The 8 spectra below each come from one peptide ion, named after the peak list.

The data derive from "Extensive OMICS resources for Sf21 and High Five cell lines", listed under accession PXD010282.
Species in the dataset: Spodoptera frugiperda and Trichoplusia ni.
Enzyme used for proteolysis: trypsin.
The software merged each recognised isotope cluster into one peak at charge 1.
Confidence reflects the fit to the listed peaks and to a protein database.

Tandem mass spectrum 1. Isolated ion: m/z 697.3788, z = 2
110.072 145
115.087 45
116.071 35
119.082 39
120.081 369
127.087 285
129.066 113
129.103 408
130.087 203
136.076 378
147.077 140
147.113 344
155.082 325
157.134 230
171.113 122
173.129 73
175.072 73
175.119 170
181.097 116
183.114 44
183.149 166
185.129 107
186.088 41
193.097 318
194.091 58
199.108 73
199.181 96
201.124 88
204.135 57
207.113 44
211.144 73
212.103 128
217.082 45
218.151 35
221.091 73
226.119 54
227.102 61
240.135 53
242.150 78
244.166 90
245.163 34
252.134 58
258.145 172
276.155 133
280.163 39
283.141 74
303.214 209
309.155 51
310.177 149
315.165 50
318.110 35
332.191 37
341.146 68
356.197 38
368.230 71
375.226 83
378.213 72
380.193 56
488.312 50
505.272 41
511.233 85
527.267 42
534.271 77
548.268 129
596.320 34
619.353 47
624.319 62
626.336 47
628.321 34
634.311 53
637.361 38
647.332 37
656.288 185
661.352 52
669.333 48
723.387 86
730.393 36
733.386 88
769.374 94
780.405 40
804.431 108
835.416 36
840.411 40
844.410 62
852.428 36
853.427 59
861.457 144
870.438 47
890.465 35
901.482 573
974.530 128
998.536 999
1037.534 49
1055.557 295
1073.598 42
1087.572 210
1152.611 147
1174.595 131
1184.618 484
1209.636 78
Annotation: 147.113 [y1] | 276.155 [y2] | 375.226 [y3] | 488.312 [y4] | 619.353 [y5] | 804.431 [y7] | 901.482 [y8] | 998.536 [y9] | 1055.557 [y10] | 1152.611 [y11] | 1209.636 [y12] | 185.129 [b2] | 242.150 [b3] | 129.103 [y1-H2O] | 130.087 [y1-NH3] | 258.145 [y2-H2O] | 596.320 [y12-H2O++] | 378.213 [b5-H2O] | 157.134 [a2] | 212.103 [int. GPG] | 252.134 [int. PGP] | 283.141 [int. PGQ] | 309.155 [int. GPGP] | 380.193 [int. PPGQ] | 511.233 [int. PPGQM] | 527.267 [int. PGQML] | 534.271 [int. PGPPGQ] | 624.319 [int. PPGQML] | 626.336 [int. PGQMLV]
Rank 1: ALGPGPPGQMLVEK
Match confidence: 0.99

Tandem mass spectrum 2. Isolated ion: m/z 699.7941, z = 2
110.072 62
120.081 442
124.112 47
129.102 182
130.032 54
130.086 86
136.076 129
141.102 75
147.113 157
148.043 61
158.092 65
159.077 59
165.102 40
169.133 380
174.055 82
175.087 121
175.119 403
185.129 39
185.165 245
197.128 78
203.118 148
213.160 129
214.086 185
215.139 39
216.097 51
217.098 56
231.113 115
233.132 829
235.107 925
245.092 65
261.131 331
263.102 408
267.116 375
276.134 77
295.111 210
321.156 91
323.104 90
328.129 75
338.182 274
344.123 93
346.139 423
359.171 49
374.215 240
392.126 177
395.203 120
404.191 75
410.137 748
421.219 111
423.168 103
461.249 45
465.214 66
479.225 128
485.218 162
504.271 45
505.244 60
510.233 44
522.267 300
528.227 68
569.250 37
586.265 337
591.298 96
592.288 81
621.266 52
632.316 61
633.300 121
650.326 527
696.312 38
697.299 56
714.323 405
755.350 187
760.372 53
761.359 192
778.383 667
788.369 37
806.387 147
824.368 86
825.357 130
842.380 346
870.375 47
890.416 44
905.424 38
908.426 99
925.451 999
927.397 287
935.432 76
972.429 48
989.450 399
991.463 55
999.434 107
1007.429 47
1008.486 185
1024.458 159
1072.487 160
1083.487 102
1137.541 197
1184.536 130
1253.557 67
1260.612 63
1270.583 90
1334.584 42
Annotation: 175.119 [y1] | 338.182 [y2] | 485.218 [y3] | 586.265 [y4] | 714.323 [y5] | 842.380 [y6] | 989.450 [y7] | 263.102 [b2] | 410.137 [b3] | 158.092 [y1-NH3] | 321.156 [y2-NH3] | 421.219 [y3-CH4SO] | 522.267 [y4-CH4SO] | 650.326 [y5-CH4SO] | 696.312 [y5-H2O] | 697.299 [y5-NH3] | 778.383 [y6-CH4SO] | 824.368 [y6-H2O] | 825.357 [y6-NH3] | 925.451 [y7-CH4SO] | 972.429 [y7-NH3] | 1072.487 [y8-CH4SO] | 245.092 [b2-H2O] | 346.139 [b3-CH4SO] | 392.126 [b3-H2O] | 621.266 [b5-CH4SO] | 235.107 [a2] | 404.191 [int. FQQ] | 423.168 [int. M(ox)FQ] | 120.081 [imm(F)] | 136.076 [imm(Y)]
Rank 1: DFM(ox)FQQTM(ox)YR
Match confidence: 0.99

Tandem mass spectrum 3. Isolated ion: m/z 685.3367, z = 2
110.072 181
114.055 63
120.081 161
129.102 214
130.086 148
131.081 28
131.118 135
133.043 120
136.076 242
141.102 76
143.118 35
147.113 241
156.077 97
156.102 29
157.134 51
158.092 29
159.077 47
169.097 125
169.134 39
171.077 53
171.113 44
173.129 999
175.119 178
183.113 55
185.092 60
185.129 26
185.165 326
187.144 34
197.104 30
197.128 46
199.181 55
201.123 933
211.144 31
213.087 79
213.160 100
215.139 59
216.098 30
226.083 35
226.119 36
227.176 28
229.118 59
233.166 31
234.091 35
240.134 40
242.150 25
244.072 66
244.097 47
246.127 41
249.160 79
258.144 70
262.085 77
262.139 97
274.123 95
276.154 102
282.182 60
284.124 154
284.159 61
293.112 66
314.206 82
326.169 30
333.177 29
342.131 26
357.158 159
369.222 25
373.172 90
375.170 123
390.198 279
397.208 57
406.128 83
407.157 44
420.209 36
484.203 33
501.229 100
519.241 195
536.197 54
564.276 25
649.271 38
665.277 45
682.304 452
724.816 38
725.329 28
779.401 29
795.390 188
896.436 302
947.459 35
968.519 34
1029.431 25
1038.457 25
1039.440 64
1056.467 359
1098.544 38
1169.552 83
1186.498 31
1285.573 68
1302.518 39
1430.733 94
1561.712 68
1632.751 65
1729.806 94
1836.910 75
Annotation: 147.113 [y1] | 276.154 [y2] | 390.198 [y3] | 519.241 [y4] | 682.304 [y5] | 795.390 [y6] | 896.436 [y7] | 1056.467 [y8] | 1169.552 [y9] | 201.123 [b2] | 314.206 [b3] | 129.102 [y1-H2O] | 130.086 [y1-NH3] | 258.144 [y2-H2O] | 373.172 [y3-NH3] | 501.229 [y4-H2O] | 665.277 [y5-NH3] | 1038.457 [y8-H2O] | 1039.440 [y8-NH3] | 183.113 [b2-H2O] | 173.129 [a2] | 187.144 [int. TI-CO] | 197.128 [int. TI-H2O] | 199.181 [int. LI-CO] | 215.139 [int. TI] | 227.176 [int. LI] | 234.091 [int. C(cam)T-CO] | 246.127 [int. IC(cam)-CO] | 262.085 [int. C(cam)T] | 274.123 [int. IC(cam)] | 293.112 [int. YE] | 357.158 [int. IC(cam)T-H2O] | 375.170 [int. IC(cam)T] | 407.157 [int. YEN] | 536.197 [int. YENE] | 133.043 [imm(C(cam))] | 136.076 [imm(Y)]
Rank 1: SLIC(cam)TIYENEK
Match confidence: 0.99

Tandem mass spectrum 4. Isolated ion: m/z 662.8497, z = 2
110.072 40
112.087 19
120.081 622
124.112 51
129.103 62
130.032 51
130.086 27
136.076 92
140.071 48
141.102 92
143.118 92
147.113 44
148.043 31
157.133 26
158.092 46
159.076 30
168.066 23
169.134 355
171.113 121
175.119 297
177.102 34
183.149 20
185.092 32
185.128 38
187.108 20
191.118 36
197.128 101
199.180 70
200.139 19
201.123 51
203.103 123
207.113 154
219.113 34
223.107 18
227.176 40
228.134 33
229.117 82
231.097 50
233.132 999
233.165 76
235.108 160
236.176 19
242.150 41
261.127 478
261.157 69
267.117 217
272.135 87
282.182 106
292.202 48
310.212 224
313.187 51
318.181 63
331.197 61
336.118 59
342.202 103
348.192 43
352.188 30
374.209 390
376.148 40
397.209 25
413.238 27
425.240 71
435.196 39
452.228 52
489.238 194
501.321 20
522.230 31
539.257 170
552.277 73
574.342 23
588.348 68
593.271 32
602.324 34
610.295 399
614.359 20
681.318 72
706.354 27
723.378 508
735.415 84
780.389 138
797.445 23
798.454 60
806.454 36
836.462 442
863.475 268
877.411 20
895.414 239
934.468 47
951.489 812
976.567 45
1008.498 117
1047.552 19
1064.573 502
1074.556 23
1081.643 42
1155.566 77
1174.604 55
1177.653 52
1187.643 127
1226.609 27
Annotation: 175.119 [y1] | 452.228 [y3] | 539.257 [y4] | 610.295 [y5] | 723.378 [y6] | 836.462 [y7] | 951.489 [y8] | 1064.573 [y9] | 1177.653 [y10] | 261.127 [b2] | 374.209 [b3] | 489.238 [b4] | 602.324 [b5] | 158.092 [y1-NH3] | 272.135 [y2-NH3] | 435.196 [y3-NH3] | 522.230 [y4-NH3] | 593.271 [y5-NH3] | 706.354 [y6-NH3] | 934.468 [y8-NH3] | 1047.552 [y9-NH3] | 197.128 [b2-CH4SO] | 310.212 [b3-CH4SO] | 425.240 [b4-CH4SO] | 233.132 [a2] | 157.133 [int. LA-CO] | 159.076 [int. AS] | 185.128 [int. LA] | 199.180 [int. LI-CO] | 201.123 [int. ID-CO] | 227.176 [int. LI] | 229.117 [int. ID] | 342.202 [int. LID] | 413.238 [int. DILA] | 112.087 [imm(R-NH3)] | 136.076 [imm(Y)]
Rank 1: M(ox)LIDILASYNR
Match confidence: 0.99

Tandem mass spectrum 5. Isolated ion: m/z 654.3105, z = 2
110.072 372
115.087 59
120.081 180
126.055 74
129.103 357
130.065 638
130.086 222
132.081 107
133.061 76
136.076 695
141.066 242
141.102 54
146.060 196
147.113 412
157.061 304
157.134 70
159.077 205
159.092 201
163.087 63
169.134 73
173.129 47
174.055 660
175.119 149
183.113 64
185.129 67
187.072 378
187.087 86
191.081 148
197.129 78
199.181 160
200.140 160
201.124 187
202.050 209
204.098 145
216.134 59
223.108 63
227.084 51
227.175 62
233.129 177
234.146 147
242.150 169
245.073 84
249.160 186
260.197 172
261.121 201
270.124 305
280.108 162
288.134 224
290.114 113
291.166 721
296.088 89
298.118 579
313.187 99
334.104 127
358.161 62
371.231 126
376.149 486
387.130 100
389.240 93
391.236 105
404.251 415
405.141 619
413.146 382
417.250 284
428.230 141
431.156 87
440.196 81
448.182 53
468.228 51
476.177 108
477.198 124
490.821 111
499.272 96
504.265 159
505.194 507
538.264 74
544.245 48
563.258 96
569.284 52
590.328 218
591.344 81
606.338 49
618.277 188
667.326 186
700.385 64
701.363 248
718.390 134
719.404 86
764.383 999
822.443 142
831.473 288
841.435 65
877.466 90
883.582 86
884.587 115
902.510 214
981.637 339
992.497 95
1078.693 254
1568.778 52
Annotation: 147.113 [y1] | 260.197 [y2] | 389.240 [y3] | 504.265 [y4] | 667.326 [y5] | 764.383 [y6] | 877.466 [y7] | 992.497 [y8] | 431.156 [b3] | 544.245 [b4] | 129.103 [y1-H2O] | 130.086 [y1-NH3] | 371.231 [y3-H2O] | 298.118 [b2-H2O] | 413.146 [b3-H2O] | 288.134 [a2] | 358.161 [int. DEL] | 376.149 [int. PYD] | 505.194 [int. PYDE] | 618.277 [int. PYDEL] | 136.076 [imm(Y)] | 159.092 [imm(W)]
Rank 1: EWDIPYDELK
Match confidence: 0.99

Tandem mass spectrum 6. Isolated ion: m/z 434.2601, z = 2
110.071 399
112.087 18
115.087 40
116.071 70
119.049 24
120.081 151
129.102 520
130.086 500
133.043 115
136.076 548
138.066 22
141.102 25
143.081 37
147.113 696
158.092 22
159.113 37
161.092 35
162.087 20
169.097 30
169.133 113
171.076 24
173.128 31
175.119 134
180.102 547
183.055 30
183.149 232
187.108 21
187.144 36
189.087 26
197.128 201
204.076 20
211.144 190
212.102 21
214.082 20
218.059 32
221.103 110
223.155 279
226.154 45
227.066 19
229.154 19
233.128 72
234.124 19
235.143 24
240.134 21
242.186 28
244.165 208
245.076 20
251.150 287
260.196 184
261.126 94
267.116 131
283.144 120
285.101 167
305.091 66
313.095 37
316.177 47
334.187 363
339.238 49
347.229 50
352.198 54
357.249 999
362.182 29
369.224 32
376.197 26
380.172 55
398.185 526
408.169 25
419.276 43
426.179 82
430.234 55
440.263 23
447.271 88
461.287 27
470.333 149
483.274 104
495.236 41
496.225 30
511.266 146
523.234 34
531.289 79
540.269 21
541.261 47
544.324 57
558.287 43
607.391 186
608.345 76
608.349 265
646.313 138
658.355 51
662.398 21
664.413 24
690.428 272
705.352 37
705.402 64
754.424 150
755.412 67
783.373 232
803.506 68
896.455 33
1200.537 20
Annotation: 147.113 [y1] | 260.196 [y2] | 357.249 [y3] | 470.333 [y4] | 607.391 [y5] | 754.424 [y6] | 261.126 [b2] | 398.185 [b3] | 511.266 [b4] | 129.102 [y1-H2O] | 130.086 [y1-NH3] | 242.186 [y2-H2O] | 339.238 [y3-H2O] | 690.428 [y6-CH4SO] | 197.128 [b2-CH4SO] | 334.187 [b3-CH4SO] | 380.172 [b3-H2O] | 447.271 [b4-CH4SO] | 544.324 [b5-CH4SO] | 352.198 [b6-H2O++] | 483.274 [a4] | 461.287 [int. HIPL] | 495.236 [int. M(ox)HIP] | 110.071 [imm(H)]
Rank 1: IM(ox)HIPLK
Match confidence: 0.99

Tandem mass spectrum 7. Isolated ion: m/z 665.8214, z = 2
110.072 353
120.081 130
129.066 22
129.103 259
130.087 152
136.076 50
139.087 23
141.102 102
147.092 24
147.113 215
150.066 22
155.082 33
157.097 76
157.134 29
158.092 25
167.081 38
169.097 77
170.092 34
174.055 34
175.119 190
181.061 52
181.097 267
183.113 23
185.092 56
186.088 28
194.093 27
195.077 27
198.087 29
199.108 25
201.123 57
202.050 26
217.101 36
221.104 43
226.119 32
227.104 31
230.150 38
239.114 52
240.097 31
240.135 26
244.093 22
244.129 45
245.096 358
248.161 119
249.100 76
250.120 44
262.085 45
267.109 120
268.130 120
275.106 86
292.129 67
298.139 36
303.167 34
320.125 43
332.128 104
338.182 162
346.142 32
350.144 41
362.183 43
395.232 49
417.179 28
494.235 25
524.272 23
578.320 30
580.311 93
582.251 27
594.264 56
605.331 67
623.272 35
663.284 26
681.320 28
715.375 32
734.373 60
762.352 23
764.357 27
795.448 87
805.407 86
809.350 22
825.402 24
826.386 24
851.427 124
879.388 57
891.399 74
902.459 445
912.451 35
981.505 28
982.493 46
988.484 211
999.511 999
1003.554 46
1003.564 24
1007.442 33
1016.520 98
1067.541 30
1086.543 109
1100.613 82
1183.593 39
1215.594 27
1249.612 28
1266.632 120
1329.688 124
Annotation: 175.119 [y1] | 605.331 [y5] | 734.373 [y6] | 805.407 [y7] | 902.459 [y8] | 999.511 [y9] | 1086.543 [y10] | 1183.593 [y11] | 245.096 [b2] | 332.128 [b3] | 158.092 [y1-NH3] | 981.505 [y9-H2O] | 982.493 [y9-NH3] | 181.097 [b2-CH4SO] | 268.130 [b3-CH4SO] | 809.350 [b8-H2O] | 217.101 [a2] | 298.139 [int. PAE]
Rank 1: M(ox)PSPPAETTVER
Match confidence: 0.99

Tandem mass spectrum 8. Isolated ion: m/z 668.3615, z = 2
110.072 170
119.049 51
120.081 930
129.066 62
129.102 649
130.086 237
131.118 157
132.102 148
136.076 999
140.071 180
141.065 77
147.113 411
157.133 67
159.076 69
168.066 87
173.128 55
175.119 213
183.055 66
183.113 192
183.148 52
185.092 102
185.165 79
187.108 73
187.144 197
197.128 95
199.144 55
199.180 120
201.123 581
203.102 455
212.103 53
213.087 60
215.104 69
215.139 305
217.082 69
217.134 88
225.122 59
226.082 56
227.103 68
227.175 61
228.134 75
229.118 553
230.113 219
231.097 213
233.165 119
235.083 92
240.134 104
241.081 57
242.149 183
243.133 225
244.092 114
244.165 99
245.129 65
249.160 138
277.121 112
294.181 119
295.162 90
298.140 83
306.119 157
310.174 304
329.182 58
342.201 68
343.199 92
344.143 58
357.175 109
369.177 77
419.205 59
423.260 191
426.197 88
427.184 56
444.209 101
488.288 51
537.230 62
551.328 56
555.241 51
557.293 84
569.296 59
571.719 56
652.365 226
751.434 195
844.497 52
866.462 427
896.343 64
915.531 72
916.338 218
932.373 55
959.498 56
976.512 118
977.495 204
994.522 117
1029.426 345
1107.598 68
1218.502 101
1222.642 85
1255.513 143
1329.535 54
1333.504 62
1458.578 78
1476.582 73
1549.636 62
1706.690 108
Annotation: 147.113 [y1] | 310.174 [y2] | 423.260 [y3] | 652.365 [y5] | 751.434 [y6] | 866.462 [y7] | 994.522 [y8] | 1107.598 [y9] | 1222.642 [y10] | 229.118 [b2] | 342.201 [b3] | 129.102 [y1-H2O] | 130.086 [y1-NH3] | 976.512 [y8-H2O] | 977.495 [y8-NH3] | 201.123 [a2] | 329.182 [int. VTQ] | 343.199 [int. TQL] | 357.175 [int. DLQ] | 444.209 [int. QDVT] | 136.076 [imm(Y)]
Rank 1: LDLQDVTQLYK
Match confidence: 0.99